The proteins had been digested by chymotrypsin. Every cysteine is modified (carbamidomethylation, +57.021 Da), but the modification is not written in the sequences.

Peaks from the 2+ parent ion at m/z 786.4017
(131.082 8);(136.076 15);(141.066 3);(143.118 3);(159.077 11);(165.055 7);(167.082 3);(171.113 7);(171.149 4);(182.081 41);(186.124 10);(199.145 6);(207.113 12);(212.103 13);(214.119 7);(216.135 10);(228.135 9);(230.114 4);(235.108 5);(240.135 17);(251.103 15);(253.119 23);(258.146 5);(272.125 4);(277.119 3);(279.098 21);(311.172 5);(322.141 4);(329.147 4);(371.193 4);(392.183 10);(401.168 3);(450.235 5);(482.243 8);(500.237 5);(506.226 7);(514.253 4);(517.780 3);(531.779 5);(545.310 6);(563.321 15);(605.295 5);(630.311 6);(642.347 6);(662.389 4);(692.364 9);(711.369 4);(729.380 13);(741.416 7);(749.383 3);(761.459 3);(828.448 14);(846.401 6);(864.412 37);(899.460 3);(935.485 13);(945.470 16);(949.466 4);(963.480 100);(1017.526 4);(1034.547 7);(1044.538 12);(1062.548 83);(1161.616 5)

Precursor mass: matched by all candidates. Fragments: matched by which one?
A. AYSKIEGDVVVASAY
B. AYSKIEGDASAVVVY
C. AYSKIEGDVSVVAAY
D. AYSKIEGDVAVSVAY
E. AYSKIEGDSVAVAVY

Candidate A, AYSKIEGDVVVASAY. b and y ion matches: 14 for A, 8 for B, 11 for C, 11 for D and 8 for E.

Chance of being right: 0.99
What each peak is: 131.082 internal-AS-CO, 136.076 Y immonium, 141.066 internal-AS-H2O, 143.118 internal-VA-CO, 159.077 internal-AS, 171.113 internal-VA, 171.149 internal-VV-CO, 182.081 y(1), 199.145 internal-VV, 207.113 a(2), 212.103 internal-ASA-H2O, 216.135 internal-SK, 230.114 internal-ASA, 235.108 b(2), 240.135 internal-VAS-H2O, 251.103 internal-YS, 253.119 y(2), 258.146 internal-VAS, 272.125 internal-GDV, 322.141 b(3), 371.193 internal-GDVV, 401.168 internal-EGDV, 450.235 b(4), 482.243 b(9)^2+, 531.779 b(10)^2+, 545.310 b(5)-H2O, 563.321 b(5), 692.364 b(6), 749.383 b(7), 846.401 b(8)-H2O, 864.412 b(8), 935.485 a(9), 945.470 b(9)-H2O, 963.480 b(9), 1044.538 b(10)-H2O, 1062.548 b(10), 1161.616 b(11)